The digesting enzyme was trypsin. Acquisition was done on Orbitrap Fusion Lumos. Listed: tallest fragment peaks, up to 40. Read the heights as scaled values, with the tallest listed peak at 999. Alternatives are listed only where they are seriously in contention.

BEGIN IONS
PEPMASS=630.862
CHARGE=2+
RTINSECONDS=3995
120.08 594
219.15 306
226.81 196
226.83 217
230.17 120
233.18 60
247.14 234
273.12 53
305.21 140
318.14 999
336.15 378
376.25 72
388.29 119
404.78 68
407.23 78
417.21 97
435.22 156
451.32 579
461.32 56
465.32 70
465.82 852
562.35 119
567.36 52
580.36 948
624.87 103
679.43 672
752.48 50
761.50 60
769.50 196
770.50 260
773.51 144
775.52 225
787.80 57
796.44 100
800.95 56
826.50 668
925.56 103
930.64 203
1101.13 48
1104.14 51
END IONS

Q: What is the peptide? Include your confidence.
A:
1) STFVFVEK[TMTpro] 99%

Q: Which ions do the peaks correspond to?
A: 120.08 Imm-F; 219.15 int FV-CO; 247.14 int FV; 305.21 intact tag; 318.14 b3-H2O; 336.15 b3; 407.23 a4; 417.21 b4-H2O; 435.22 b4; 451.32 y1; 562.35 y2-H2O; 580.36 y2; 679.43 y3; 826.50 y4; 925.56 y5

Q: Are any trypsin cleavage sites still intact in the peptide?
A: None were missed.